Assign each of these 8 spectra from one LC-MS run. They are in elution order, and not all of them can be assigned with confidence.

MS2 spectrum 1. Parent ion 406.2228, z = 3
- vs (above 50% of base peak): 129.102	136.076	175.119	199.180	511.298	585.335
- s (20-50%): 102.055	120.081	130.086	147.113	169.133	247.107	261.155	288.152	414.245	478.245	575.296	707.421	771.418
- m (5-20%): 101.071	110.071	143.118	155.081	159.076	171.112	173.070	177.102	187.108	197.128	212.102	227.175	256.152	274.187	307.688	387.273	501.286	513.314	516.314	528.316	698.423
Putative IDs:
* LGM(+15.99)KPVPGVM(+15.99)R (favoured)
Assignments: a2 143.12; b2 171.11; y1 175.12; y5-CH4SO^2+ 256.15; y5^2+ 288.15; y4-CH4SO 414.25; y4 478.25; y5-CH4SO 511.30; y5 575.30; y7-CH4SO 707.42; y7 771.42

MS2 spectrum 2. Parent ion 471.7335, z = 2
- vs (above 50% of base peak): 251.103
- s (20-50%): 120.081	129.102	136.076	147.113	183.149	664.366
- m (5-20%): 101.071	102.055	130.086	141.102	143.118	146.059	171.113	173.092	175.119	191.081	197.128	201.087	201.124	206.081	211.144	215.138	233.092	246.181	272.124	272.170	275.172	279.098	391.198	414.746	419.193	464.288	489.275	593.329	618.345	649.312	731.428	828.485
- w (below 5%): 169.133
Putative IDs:
* DYAEAFVK (probable)
Assignments: imm(E) 102.06; imm(F) 120.08; y1-H2O 129.10; y1-NH3 130.09; imm(Y) 136.08; y1 147.11; int AE-CO 173.09; int AE 201.09; y2 246.18; a2 251.10; int AEA 272.12; b2 279.10; int AEAF 419.19; y4 464.29; y5 593.33; y6 664.37

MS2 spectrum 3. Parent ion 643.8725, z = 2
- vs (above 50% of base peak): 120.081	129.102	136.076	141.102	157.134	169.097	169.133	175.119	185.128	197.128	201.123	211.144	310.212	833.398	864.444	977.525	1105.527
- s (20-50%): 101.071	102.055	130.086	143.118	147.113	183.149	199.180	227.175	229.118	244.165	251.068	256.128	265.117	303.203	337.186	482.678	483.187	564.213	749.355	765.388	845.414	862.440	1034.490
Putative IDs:
* LPVIVTEQYPK (probable)
Assignments: imm(Q) 101.07; imm(E) 102.06; y1-H2O 129.10; y1-NH3 130.09; imm(Y) 136.08; y1 147.11; a2 183.15; b2 211.14; y2 244.17; b3 310.21; y7 864.44; y8 977.53

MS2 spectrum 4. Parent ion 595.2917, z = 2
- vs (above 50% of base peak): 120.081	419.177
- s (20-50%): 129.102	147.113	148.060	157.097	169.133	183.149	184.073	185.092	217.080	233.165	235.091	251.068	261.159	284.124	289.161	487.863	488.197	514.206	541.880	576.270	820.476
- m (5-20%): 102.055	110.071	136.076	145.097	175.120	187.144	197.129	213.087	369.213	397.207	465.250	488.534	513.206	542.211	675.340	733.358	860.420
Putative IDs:
* FLNPDALPSSE (favoured)
Assignments: imm(E) 102.06; imm(F) 120.08; y1 148.06; y2-H2O 217.08; a2 233.17; y2 235.09; b2 261.16; int PDA 284.12; int ALPS 369.21; int PDAL 397.21; y4 419.18

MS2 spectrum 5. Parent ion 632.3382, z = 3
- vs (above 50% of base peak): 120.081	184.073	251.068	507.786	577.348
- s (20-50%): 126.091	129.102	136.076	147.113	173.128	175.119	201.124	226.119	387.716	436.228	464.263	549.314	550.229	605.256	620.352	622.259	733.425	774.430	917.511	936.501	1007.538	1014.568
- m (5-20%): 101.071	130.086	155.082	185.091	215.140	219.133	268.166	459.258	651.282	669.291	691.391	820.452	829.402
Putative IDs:
* SM(+15.99)GYTLLVPPSPAGLTFK (probable)
Assignments: imm(F) 120.08; y1-H2O 129.10; y1-NH3 130.09; imm(Y) 136.08; y1 147.11; int PAG 226.12; y9^2+ 459.26; y10^2+ 507.79; b6-H2O 651.28; b6 669.29; y7 733.43; y8 820.45; y9 917.51; y10 1014.57

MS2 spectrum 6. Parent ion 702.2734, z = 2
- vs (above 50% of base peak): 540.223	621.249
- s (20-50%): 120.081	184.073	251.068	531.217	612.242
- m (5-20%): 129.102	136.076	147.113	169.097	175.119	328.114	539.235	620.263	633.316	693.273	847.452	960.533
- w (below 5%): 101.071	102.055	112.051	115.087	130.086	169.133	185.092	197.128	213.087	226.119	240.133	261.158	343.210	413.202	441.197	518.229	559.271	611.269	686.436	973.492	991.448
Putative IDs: unassigned

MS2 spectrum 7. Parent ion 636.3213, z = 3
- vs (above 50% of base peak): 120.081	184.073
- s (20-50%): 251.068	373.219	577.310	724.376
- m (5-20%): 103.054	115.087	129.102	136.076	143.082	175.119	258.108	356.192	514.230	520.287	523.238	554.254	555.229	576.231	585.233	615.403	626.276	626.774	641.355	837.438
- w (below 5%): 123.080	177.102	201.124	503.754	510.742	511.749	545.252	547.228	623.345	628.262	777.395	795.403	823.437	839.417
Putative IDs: no confident match

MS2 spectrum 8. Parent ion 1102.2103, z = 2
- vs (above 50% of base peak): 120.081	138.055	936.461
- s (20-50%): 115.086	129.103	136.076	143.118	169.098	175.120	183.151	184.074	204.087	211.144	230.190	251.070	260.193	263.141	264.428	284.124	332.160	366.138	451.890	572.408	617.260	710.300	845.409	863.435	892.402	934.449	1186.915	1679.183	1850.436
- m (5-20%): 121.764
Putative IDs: no confident match

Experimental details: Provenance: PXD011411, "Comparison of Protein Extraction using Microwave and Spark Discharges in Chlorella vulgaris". Biological source: Chlorella vulgaris. Experimental condition: material: whole cells; treatment: spark discharge; extract: pellet; time: directly processed. Proteins were digested with trypsin. Fragmentation by HCD; spectra measured on Q Exactive.